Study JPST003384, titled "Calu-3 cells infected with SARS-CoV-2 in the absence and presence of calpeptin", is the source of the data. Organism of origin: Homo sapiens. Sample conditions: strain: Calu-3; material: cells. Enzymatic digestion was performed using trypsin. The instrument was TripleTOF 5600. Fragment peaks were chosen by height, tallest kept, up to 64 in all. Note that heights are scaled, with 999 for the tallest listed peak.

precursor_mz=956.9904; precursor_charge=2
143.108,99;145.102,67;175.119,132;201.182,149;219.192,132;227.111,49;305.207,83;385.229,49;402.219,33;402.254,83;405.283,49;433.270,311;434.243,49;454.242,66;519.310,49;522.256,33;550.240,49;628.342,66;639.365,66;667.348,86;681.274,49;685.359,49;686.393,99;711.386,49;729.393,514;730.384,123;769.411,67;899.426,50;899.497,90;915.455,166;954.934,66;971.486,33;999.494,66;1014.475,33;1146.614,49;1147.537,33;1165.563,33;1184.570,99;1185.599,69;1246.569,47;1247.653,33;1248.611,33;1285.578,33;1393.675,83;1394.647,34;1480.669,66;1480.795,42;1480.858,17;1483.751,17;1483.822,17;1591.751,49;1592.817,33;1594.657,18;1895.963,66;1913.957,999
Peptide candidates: {"(itraq8)-QSFTMVADTPENLR": "firm"}
Mods: an iTRAQ 8-plex tag on the N-terminus
Molecular formula: C75[13C]7H133N22[15N]O27S
Theoretical neutral mass: 1911.9667 Da
Matched intensity: 27%
Measured neutral mass: 1911.966 Da
Order taken from the database: F3-V6, A7-D8, P10-L13
Explained peaks: 175.119 [y1+] | 628.342 [y5+] | 729.393 [y6+] | 915.455 [y8+] | 1393.675 [y12+] | 433.270 [b1+] | 711.386 [y6-H2O+] | 405.283 [a1+]